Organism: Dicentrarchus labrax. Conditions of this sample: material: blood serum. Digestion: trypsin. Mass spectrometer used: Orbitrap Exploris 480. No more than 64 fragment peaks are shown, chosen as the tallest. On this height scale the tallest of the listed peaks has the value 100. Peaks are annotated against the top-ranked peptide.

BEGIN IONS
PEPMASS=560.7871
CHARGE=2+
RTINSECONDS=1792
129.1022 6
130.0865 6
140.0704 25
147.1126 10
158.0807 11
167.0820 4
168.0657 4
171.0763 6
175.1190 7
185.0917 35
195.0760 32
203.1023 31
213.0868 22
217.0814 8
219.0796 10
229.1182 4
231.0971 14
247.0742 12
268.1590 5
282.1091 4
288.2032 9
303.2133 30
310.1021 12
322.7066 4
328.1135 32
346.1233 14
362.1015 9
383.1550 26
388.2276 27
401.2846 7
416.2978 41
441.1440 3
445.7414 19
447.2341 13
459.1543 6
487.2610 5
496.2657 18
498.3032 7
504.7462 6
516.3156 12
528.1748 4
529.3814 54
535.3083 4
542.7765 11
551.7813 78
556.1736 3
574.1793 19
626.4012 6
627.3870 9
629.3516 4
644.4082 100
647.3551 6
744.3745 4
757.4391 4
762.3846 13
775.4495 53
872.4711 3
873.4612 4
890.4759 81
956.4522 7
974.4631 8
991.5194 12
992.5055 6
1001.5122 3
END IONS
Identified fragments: y1 +K at 147.11, y2 +R at 303.21, y3 +I at 416.30, y4 +I at 529.38, y5 +D at 644.41, y5 2+ at 322.71, y6 +M at 775.45, y6 2+ at 388.23, y7 +D at 890.48, y7 2+ at 445.74, y8 +T at 991.52, y8 2+ at 496.27, b2 +ET at 231.10, b3 +D at 346.12, b8 at 974.46, y1-H2O at 129.10, y1-NH3 at 130.09, y5-H2O at 626.40, y5-NH3 at 627.39, y6-H2O at 757.44, y7-H2O at 872.47, y8-H2O 2+ at 487.26, b2-H2O at 213.09, b3-H2O at 328.11, b4-H2O at 459.15, b5-H2O at 574.18, b8-H2O at 956.45, a2 at 203.10, p-H2O 2+ at 551.78, internal-TD at 217.08, internal-DM-CO at 219.08, internal-DI at 229.12, internal-DM at 247.07, internal-DMD at 362.10, internal-DIIR at 498.30
Best hit: ETDMDIIRK
How sure: 0.99
Modifications: none; Molecular formula: C46H81N13O17S; Theoretical neutral mass: 1119.5594 Da; Precursor mass error: +0.2 ppm; Explained intensity: 73%; Bonds covered: 8 of 8; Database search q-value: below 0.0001; From protein: Serpin peptidase inhibitor, clade G (C1 inhibitor), member 1 (serping1, A0A8C4IUI1); Organism: Dicentrarchus labrax